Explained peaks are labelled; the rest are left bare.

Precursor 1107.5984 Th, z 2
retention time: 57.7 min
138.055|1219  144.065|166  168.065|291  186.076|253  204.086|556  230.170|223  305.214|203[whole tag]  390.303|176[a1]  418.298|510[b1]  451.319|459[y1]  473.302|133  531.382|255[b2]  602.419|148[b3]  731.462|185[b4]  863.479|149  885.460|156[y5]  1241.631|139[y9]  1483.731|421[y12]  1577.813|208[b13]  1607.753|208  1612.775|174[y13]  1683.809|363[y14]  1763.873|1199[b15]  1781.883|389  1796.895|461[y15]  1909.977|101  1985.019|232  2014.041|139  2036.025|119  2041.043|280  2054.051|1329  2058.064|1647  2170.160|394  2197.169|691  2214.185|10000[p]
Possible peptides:
1. (tmtpro)-IIAEGANGPTTPEADK(tmtpro) plus a sodium ion in place of a proton (+21.982 Da), site not determined (confidence 0.90)
Species: Rattus norvegicus

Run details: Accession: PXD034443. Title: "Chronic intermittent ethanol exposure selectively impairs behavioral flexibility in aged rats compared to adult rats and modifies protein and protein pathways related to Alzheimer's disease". Source organism: Rattus norvegicus. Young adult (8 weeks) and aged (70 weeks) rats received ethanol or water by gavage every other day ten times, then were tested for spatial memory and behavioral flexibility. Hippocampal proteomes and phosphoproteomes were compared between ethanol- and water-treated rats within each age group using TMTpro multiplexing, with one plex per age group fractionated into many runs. Proteins were proteolysed with trypsin. The instrument in this experiment was Q Exactive HF.